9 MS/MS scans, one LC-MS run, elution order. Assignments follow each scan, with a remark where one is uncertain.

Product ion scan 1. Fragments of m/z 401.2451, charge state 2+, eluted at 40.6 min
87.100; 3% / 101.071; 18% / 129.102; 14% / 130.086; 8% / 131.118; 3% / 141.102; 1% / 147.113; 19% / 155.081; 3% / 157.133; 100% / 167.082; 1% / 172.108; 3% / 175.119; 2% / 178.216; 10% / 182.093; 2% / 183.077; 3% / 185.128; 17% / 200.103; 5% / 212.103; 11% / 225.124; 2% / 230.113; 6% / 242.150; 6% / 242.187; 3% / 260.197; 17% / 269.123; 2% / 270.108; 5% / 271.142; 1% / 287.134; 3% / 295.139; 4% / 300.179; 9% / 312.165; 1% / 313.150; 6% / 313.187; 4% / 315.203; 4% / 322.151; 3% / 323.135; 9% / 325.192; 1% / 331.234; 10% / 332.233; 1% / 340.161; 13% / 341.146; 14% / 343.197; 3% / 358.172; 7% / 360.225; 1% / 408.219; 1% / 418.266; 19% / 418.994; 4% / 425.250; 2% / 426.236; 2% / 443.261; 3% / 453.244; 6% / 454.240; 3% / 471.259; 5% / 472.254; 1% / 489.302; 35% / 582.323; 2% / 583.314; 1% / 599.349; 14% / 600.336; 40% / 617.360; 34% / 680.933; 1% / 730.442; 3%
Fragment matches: y1 +K at 147.113; y2 +L at 260.197; y3 +A at 331.234; y4 +S at 418.266; y5 +A at 489.302; y6 +Q at 617.360; y7 +L at 730.442; b2 +AL at 185.128; b3 +Q at 313.187; b5 +AS at 471.259; y1-H2O at 129.102; y1-NH3 at 130.086; y2-H2O at 242.187; y6-H2O at 599.349; y6-NH3 at 600.336; y6-H2O++ at 300.179; b5-H2O at 453.244; a2 at 157.133; a5 at 443.261; QA-CO internal at 172.108; QA internal at 200.103; ASA-H2O internal at 212.103; ASA internal at 230.113; LQ internal at 242.150; QAS-H2O internal at 269.123; QAS internal at 287.134; ASAL internal at 343.197; QASA internal at 358.172; immonium Q at 101.071
Peptide: ALQASALK, firm
Matched intensity: 79% | From protein: Fructose-bisphosphate aldolase A (ALDOA, P04075)

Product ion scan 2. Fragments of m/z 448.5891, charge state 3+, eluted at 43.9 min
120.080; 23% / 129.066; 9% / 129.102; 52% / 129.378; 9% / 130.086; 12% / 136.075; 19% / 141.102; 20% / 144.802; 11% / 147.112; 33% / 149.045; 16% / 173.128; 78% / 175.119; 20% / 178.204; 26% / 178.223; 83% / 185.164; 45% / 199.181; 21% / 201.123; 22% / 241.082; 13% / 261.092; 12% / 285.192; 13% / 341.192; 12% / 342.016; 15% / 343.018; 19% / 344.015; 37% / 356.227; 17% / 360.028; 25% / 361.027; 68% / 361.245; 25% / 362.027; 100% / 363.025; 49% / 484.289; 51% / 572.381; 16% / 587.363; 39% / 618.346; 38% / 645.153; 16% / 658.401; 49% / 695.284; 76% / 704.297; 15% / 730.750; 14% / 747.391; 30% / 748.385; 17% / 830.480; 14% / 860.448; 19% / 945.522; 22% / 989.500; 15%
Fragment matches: y1 +K at 147.112; y3 +TI at 361.245; y5 +EQ at 618.346; y6 +E at 747.391; b2 +LK(+114.04) at 356.227; b3 +Q at 484.289; y1-H2O at 129.102; y1-NH3 at 130.086
Peptide: LK(+114.04)QIEEQTIK, good
Matched intensity: 19% | From protein: Radixin (RDX, P35241)

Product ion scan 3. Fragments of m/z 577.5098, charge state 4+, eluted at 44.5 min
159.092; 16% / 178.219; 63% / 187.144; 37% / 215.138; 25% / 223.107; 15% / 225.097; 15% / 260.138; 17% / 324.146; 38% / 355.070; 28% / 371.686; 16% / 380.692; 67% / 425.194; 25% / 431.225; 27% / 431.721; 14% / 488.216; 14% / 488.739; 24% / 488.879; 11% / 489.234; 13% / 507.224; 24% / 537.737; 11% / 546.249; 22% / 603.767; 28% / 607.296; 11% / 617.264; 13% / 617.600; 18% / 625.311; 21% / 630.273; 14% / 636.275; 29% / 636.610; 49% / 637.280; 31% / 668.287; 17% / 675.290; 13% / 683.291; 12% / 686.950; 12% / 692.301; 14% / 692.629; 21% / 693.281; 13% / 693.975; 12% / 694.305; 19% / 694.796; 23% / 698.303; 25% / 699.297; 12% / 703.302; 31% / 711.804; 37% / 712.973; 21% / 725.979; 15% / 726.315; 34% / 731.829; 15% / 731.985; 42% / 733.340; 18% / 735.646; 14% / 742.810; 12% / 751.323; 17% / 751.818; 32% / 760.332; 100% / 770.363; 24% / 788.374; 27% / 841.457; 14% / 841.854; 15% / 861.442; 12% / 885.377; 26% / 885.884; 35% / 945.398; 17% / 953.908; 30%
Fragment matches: y5 at 733.340; y6 +K at 861.442; y6++ at 431.225; y7++ +D at 488.739; y8++ +D at 546.249; y9++ +D at 603.767; y10++ +E at 668.287; y11++ +S at 711.804; y12++ +P at 760.332; y12+++ at 507.224; y13++ +Y at 841.854; y14++ +S at 885.377; y15++ +H at 953.908; y15+++ at 636.275; y16+++ +W at 698.303; y17+++ +T at 731.985; b2 +LT at 215.138; b5 +WHS at 625.311; b6 +Y at 788.374; y8-NH3++ at 537.737; y12-H2O++ at 751.323; y12-NH3++ at 751.818; y15-NH3++ at 945.398; b5-H2O at 607.296; b6-H2O at 770.363; a2 at 187.144; HS internal at 225.097; WH internal at 324.146; TWH internal at 425.194; immonium W at 159.092; y15+++ isotope at 636.610; y14++ isotope at 885.884
Peptide: LTWHSYPSEDDDKKDDK(+114.04)N, tentative; or LTWHSYPSEDDDKK(+114.04)DDKN, speculative; or LTWHSYPSEDDDK(+114.04)KDDKN, speculative
These differ only in where the modification sits.
From protein: Chromobox protein homolog 1 (CBX1, P83916)

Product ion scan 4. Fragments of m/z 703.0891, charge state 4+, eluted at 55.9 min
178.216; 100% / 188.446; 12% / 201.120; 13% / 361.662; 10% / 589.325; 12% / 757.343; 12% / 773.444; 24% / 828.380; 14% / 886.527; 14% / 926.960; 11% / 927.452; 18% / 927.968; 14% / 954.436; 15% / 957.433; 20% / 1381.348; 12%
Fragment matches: y16++ at 926.960; b6 at 757.343; b7 +A at 828.380; b8 +E at 957.433
Peptide: LREDENAEPVGTTYQK(+114.04)TDAAVEMK, tentative

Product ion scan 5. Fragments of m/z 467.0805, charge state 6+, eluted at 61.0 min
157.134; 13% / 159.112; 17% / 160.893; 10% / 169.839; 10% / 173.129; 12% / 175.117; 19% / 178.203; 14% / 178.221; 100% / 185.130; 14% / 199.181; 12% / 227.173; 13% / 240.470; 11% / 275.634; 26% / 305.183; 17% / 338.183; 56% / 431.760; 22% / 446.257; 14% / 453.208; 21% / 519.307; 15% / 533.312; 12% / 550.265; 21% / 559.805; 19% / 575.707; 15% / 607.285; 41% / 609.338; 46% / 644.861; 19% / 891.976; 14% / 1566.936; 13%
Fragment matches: y1 +R at 175.117; y2 +Y at 338.183; y3 +D at 453.208; y4 +P at 550.265; y4++ at 275.634; y5 +G at 607.285; b5-H2O at 533.312; a2 at 159.112
Peptide: SVHKVEPITK(+114.04)HIGLVYSGMGPDYR, tentative; or SVHK(+114.04)VEPITKHIGLVYSGMGPDYR, speculative
These differ only in where the modification sits.

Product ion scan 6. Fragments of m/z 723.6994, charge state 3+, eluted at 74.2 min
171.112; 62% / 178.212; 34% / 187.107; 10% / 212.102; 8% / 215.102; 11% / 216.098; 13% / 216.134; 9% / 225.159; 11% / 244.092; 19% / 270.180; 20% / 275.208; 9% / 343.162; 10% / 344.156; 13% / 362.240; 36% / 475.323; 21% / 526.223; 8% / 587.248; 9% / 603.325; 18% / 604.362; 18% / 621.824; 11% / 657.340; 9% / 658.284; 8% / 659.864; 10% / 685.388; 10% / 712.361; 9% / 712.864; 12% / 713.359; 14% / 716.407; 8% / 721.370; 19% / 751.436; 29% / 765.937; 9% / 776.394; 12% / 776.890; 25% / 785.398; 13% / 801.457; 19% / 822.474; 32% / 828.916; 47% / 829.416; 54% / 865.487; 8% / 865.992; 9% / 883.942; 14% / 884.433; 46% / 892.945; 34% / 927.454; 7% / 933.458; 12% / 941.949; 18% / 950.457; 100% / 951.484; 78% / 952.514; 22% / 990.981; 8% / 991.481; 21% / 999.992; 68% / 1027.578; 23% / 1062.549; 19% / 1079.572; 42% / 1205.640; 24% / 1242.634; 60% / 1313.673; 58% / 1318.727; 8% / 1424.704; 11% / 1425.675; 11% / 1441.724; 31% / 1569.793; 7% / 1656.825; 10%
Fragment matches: y2 +KK at 275.208; y3 +S at 362.240; y4 +I at 475.323; y5 +E at 604.362; y6 +F at 751.436; y7 +A at 822.474; y9 +QE at 1079.572; y10 +Y at 1242.634; y10++ at 621.824; y11 +A at 1313.673; y11++ at 657.340; y12 +Q at 1441.724; y12++ at 721.370; y13 +Q at 1569.793; y13++ at 785.398; y14 +S at 1656.825; y14++ at 828.916; y15++ +Q at 892.945; y16++ +D at 950.457; y17++ +V at 999.992; b2 +GI at 171.112; b3 +V at 270.180; b9 at 927.454; y9-NH3 at 1062.549; y12-NH3 at 1424.704; y12-H2O++ at 712.361; y12-NH3++ at 712.864; y13-H2O++ at 776.394; y13-NH3++ at 776.890; y15-H2O++ at 883.942; y15-NH3++ at 884.433; y16-NH3++ at 941.949; y17-H2O++ at 990.981; y17-NH3++ at 991.481; VD-CO internal at 187.107; VD internal at 215.102; QS internal at 216.098; SK internal at 216.134; DQ internal at 244.092; VDQ internal at 343.162; QSQ internal at 344.156; y12-NH3++ isotope at 713.359; y14++ isotope at 829.416
Peptide: GIVDQSQQAYQEAFEISKK, firm
Matched intensity: 76% | From protein: 14-3-3 protein zeta/delta (YWHAZ, P63104)

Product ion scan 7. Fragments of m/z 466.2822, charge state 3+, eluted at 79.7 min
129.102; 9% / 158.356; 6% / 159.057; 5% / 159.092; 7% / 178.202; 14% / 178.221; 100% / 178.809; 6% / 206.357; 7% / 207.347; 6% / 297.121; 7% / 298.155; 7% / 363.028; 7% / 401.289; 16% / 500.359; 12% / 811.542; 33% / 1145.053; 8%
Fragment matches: y3 +ILR at 401.289; y4 +V at 500.359; y7 +PTL at 811.542; immonium W at 159.092
Peptide: DGVWKPTLVILR, good
Matched intensity: 27% | From protein: Actin-related protein 2/3 complex subunit 1A (ARPC1A, Q92747)

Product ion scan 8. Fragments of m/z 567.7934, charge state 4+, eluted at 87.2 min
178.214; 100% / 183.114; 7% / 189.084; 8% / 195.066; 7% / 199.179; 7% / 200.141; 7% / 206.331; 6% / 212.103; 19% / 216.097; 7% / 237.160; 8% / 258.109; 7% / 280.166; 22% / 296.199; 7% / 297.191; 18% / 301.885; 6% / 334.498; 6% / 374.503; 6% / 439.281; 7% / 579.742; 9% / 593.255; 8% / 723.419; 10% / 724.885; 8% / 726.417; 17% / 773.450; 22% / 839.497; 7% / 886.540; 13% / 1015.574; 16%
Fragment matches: y6 at 773.450; y7 +I at 886.540; y8 +E at 1015.574; y12++ at 724.885; b2 +ST at 189.084; b6 at 593.255; GEA internal at 258.109
Peptide: STGEAFVQFASQEIAEK(+114.04)ALK, good
Matched intensity: 22%

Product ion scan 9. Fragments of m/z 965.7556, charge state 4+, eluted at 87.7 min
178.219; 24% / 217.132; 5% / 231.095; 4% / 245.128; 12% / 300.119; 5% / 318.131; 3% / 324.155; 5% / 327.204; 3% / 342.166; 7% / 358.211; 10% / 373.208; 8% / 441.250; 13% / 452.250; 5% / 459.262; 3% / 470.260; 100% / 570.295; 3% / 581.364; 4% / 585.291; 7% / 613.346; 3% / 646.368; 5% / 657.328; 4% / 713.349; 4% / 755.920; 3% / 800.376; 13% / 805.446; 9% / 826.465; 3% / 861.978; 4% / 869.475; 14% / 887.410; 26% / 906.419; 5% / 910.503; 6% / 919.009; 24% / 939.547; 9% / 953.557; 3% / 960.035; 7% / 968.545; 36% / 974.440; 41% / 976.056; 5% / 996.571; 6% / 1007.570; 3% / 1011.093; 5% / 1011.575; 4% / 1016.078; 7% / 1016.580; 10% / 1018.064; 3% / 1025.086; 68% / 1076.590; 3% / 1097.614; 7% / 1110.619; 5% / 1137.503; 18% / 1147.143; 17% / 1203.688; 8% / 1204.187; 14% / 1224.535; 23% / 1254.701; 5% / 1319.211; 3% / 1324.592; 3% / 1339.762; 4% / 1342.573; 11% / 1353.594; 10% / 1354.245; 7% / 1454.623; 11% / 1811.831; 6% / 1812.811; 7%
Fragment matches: y3 +PEK at 373.208; y4 +P at 470.260; y5 +D at 585.291; y6 +Q at 713.349; y7 +S at 800.376; y8 +S at 887.410; y9 +S at 974.440; y10 +Y at 1137.503; y11 +S at 1224.535; y13 +TE at 1454.623; y16 +PFL at 1811.831; y16++ at 906.419; b5 at 581.364; b8 +SGT at 826.465; b9 +L at 939.547; b10 +G at 996.571; b11 +T at 1097.614; b12 +K(+114.04) at 1339.762; b14++ +GN at 755.920; b15++ +V at 805.446; b16++ +Q at 869.475; b17++ +V at 919.009; b18++ +V at 968.545; b19++ +I at 1025.086; b21++ +PF at 1147.143; b22++ +L at 1203.688; y4-H2O at 452.250; b17-NH3++ at 910.503; b18-NH3++ at 960.035; b19-H2O++ at 1016.078; b19-NH3++ at 1016.580; PF-CO internal at 217.132; TE internal at 231.095; PF internal at 245.128; TES-H2O internal at 300.119; TES internal at 318.131; PPE internal at 324.155; VQV internal at 327.204; IPF internal at 358.211; PFLT internal at 459.262; b22++ isotope at 1204.187
Peptide: KPLLESGTLGTK(+114.04)GNVQVVIPFLTESYSSSQDPPEK, firm
Matched intensity: 80% | From protein: Ubiquitin-like modifier-activating enzyme 1 (UBA1, P22314)

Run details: The biological material was derived from Homo sapiens. The study maps ubiquitylation sites in the ubiquitin ligase mysterin by ubiquitin remnant (K-ε-GG) profiling. HEK293T cells transiently expressed FLAG-tagged wild-type mysterin or its RING finger, RZ finger, ATPase, or combined mutants, or an empty mock control, each in duplicate. Conditions of this sample: strain: HEK293T; material: cells; genotype: mysterin RZ finger mutant (H4509A) overexpression; extract: K-ε-GG ubiquitin remnant peptide enrichment. The proteins underwent trypsin digestion. Note that the data were acquired on Orbitrap Fusion Lumos with HCD fragmentation.